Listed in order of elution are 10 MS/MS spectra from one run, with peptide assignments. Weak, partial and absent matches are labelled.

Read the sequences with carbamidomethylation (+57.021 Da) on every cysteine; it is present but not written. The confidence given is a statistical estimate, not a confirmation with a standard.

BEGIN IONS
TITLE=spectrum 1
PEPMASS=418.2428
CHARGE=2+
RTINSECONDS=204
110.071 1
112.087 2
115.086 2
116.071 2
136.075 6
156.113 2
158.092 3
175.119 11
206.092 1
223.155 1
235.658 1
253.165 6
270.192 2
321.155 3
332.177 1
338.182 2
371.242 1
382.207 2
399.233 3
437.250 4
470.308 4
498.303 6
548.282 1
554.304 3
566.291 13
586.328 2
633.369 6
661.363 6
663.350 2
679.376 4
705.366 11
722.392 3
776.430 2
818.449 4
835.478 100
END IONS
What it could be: no confident match
Precursor neutral mass: 834.471 Da

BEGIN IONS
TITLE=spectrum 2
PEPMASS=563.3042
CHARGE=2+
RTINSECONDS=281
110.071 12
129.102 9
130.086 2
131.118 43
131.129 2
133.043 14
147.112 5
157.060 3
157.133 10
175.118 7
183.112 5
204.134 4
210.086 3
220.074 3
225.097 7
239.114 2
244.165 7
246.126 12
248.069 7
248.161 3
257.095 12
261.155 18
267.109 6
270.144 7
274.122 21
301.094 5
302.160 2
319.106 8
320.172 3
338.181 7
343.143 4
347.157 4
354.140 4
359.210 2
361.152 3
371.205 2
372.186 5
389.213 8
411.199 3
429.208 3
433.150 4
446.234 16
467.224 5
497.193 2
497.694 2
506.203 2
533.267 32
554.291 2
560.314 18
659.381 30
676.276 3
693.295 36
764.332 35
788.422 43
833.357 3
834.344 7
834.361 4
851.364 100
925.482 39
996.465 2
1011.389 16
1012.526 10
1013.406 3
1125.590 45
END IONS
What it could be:
* LSHIDQREK	fairly high
Error: +0.0 ppm
Backbone bonds with an ion: 4 of 8
Precursor neutral mass: 1124.594 Da
Order not shown by the fragments: L1-S2, I4-D5, Q6-E8
Ion assignments: 147.112 is y1 +K; 560.314 is y4 +QRE; 788.422 is y6 +ID; 925.482 is y7 +H; 338.181 is b3 +LSH; 129.102 is y1-H2O; 130.086 is y1-NH3; 183.112 is b2-H2O; 320.172 is b3-H2O; 1125.590 is parent; 110.071 is H immonium

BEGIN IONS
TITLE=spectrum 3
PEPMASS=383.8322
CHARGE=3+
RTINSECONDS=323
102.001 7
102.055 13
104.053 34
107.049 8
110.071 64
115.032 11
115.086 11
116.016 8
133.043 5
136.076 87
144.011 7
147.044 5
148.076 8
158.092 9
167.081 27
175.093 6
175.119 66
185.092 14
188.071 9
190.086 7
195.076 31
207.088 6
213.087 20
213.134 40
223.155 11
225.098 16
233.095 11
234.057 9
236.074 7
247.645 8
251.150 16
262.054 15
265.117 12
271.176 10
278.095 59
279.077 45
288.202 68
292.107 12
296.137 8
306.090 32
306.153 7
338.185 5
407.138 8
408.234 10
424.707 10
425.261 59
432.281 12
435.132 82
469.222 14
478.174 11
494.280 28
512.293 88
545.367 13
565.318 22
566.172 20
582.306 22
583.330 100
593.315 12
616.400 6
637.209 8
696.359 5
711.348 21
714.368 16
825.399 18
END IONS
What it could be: not identified
Precursor neutral mass: 1148.475 Da

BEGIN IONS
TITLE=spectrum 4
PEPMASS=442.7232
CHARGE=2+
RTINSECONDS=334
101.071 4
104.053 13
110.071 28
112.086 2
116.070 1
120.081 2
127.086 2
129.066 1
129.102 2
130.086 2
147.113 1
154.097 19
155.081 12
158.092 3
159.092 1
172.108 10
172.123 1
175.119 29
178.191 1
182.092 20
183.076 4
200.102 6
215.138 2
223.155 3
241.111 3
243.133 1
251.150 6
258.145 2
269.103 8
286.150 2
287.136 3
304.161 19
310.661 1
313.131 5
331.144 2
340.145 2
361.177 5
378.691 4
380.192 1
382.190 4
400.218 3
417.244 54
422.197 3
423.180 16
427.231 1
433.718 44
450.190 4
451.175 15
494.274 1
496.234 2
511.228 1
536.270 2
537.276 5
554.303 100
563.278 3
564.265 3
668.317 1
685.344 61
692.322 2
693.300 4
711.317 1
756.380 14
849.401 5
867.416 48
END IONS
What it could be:
* QAMIFM(ox)K	low
Precursor neutral mass: 883.432 Da
Ion assignments: 147.113 is y1 +K; 554.303 is y4 +IFM(ox); 685.344 is y5 +M; 756.380 is y6 +A; 378.691 is y6^2; 200.102 is b2 +QA; 331.144 is b3 +M; 129.102 is y1-H2O; 130.086 is y1-NH3; 537.276 is y4-NH3; 668.317 is y5-NH3; 182.092 is b2-H2O; 183.076 is b2-NH3; 313.131 is b3-H2O; 101.071 is a1; 172.108 is a2; 433.718 is parent-H2O^2; 104.053 is M immonium; 120.081 is F immonium

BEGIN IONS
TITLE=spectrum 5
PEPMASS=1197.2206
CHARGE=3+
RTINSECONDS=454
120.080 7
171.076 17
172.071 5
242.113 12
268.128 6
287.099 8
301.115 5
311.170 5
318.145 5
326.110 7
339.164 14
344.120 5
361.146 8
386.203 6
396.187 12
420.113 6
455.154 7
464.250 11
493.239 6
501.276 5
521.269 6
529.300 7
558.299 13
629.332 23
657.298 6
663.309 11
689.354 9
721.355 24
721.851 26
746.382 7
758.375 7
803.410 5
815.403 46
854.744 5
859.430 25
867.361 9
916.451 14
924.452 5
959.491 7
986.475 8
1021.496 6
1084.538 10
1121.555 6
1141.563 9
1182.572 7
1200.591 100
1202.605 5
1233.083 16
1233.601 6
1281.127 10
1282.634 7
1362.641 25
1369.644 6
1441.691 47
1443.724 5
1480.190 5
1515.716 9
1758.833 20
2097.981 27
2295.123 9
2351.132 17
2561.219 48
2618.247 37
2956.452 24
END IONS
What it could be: no peptide assigned
Precursor neutral mass: 3588.640 Da

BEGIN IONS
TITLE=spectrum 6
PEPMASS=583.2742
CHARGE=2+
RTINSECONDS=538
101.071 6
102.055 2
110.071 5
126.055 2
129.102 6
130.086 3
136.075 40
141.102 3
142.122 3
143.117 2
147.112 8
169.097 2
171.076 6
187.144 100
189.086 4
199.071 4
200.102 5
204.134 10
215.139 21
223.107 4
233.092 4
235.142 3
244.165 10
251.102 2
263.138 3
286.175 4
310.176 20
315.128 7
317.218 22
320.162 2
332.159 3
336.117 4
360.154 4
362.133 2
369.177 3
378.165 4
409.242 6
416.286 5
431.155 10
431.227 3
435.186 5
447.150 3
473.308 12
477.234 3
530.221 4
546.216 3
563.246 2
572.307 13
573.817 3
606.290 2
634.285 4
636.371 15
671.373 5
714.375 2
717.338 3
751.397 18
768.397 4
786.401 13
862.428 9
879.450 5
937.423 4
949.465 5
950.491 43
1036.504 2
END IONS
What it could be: not identified
Precursor neutral mass: 1164.534 Da

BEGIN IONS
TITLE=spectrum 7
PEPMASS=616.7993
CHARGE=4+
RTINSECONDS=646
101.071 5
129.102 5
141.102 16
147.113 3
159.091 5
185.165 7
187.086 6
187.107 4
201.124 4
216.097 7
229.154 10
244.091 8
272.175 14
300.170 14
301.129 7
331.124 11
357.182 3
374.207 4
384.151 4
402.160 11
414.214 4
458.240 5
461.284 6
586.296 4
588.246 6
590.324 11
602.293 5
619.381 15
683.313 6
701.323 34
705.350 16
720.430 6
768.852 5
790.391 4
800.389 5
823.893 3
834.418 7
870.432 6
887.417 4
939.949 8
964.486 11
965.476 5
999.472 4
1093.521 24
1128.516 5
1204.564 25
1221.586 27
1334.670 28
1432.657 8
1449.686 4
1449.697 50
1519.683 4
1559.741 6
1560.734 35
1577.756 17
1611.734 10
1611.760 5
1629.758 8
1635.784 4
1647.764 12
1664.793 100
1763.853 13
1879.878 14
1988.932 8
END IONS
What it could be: no peptide assigned
Precursor neutral mass: 2463.168 Da
Seems to contain ions of: VIYHLDEEETPYLVK/3 at m/z 616.65, with 147.113 is y1; 619.381 is y5; 720.430 is y6; 870.432 is b7; 999.472 is b8; 1128.516 is b9; 1635.784 is y13

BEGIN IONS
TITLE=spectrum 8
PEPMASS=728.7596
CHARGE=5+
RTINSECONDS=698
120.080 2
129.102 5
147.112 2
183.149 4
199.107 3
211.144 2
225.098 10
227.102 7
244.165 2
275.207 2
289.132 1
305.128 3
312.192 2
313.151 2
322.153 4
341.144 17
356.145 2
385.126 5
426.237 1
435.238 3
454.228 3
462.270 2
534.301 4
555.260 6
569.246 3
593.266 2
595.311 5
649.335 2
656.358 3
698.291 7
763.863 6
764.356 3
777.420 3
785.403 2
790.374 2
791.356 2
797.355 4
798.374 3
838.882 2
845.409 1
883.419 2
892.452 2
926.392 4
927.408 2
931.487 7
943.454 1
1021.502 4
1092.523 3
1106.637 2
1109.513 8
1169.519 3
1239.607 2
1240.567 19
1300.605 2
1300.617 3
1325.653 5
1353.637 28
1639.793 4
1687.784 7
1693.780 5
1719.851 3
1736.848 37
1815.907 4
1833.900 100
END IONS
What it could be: none found
Precursor neutral mass: 3638.762 Da

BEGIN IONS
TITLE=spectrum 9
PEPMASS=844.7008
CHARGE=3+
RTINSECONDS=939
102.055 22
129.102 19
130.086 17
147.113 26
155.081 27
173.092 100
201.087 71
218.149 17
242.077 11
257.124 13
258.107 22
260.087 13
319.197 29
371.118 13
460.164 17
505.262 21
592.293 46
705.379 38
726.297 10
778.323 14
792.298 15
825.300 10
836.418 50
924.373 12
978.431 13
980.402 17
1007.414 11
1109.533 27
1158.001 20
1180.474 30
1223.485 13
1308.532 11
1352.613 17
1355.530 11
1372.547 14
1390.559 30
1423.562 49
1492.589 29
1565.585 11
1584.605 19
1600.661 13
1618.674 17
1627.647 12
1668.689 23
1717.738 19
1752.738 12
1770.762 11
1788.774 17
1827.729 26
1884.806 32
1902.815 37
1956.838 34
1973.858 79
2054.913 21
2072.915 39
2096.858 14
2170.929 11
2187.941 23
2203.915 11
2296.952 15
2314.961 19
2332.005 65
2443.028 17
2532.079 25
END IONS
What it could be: not identified
Precursor neutral mass: 2531.081 Da

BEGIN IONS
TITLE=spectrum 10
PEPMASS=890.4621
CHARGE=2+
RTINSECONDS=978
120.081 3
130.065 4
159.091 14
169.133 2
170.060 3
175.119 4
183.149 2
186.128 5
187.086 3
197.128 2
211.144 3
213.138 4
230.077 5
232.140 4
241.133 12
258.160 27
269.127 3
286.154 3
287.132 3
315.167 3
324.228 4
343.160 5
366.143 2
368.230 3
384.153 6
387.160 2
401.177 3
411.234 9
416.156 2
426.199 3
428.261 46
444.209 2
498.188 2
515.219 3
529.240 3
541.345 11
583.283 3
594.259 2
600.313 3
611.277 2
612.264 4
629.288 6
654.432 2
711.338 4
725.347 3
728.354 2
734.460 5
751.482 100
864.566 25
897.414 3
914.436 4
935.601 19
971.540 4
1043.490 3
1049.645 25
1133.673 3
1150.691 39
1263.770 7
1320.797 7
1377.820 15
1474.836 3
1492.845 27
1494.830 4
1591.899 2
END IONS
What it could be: no peptide assigned
Precursor neutral mass: 1778.910 Da
Seems to contain ions of: WVDGGLTNALPILPVGR/2 at m/z 889.50, with 175.119 is y1; 232.140 is y2; 286.154 is b2; 428.261 is y4; 541.345 is y5; 654.432 is y6; 751.482 is y7; 864.566 is y8; 914.436 is b9; 935.601 is y9; 1049.645 is y10; 1150.691 is y11; 1263.770 is y12; 1320.797 is y13; 1377.820 is y14; 1492.845 is y15

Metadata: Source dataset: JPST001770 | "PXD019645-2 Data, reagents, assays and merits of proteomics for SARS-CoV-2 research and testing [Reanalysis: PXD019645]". The protease used was trypsin. Mass spectrometer used: Orbitrap Fusion Lumos.